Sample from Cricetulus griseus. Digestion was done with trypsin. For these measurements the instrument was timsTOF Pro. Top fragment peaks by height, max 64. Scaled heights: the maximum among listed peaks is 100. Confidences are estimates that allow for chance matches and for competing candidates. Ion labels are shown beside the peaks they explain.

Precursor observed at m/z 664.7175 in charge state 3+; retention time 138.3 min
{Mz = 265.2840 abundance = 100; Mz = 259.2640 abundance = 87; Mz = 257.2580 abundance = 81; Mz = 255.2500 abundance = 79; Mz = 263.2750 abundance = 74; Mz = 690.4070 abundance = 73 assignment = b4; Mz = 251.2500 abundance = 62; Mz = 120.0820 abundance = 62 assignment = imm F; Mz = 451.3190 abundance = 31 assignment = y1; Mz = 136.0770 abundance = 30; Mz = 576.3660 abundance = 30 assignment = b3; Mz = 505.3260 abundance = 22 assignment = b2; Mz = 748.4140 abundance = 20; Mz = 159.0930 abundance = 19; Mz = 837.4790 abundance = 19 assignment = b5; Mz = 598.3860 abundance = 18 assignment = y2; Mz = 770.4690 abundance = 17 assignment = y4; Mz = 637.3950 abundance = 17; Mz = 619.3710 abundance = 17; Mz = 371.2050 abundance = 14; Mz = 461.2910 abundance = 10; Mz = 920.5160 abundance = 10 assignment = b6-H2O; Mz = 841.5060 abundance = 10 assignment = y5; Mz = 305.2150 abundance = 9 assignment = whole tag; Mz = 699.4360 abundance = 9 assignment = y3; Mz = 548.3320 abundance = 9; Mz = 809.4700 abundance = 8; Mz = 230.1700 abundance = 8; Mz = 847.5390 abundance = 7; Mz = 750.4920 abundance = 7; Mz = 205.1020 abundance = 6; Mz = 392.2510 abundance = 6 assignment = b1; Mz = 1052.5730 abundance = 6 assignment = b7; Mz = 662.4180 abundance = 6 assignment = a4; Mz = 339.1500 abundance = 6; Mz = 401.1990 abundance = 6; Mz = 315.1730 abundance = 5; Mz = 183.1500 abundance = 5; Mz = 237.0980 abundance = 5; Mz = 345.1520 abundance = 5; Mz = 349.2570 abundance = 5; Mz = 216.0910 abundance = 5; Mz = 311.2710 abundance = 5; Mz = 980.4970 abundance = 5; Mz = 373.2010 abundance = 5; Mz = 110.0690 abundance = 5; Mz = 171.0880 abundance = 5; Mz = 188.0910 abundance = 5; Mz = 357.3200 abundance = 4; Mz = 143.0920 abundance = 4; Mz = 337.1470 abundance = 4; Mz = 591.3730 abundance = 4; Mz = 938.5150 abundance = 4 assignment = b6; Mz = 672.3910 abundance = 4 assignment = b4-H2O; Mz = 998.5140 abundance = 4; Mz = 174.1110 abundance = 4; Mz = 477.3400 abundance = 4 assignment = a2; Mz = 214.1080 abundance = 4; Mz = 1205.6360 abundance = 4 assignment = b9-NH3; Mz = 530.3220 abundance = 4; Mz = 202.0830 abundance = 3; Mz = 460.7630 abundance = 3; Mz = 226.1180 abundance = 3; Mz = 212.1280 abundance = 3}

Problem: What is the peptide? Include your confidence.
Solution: (tmtpro)-SIANFTNVAATFK(tmtpro) (confident, 99%)